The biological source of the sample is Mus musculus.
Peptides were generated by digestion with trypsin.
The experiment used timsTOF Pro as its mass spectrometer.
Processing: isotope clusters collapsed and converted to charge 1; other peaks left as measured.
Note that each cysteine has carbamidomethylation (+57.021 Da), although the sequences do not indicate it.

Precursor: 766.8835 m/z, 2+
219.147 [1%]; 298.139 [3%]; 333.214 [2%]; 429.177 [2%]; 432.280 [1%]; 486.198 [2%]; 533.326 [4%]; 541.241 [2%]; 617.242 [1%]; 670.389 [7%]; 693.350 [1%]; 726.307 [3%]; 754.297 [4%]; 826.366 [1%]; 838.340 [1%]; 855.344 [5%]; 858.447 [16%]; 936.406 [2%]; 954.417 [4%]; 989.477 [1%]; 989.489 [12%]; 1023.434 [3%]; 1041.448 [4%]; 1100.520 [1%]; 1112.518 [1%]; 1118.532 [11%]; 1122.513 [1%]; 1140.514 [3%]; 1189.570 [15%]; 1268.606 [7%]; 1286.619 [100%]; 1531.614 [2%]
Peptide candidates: {"FVPAEMGMHTVSVK": 0.99}
Modifications: none
Calculated monoisotopic mass: 1531.7527 Da
Error: -0.2 ppm
Cleavages seen: 10 of 13
Protein's organism: Mus musculus
Matched peaks: y3 (333.214), y4 (432.280), y5 (533.326), y6 (670.389), y8 (858.447), y9 (989.489), y10 (1118.532), y11 (1189.570), y12 (1286.619), y13(2+) (693.350), y10-H2O (1100.520), y12-H2O (1268.606), a2 (219.147), PAE internal (298.139), PAEM internal (429.177), PAEMG internal (486.198), PAEMGM internal (617.242)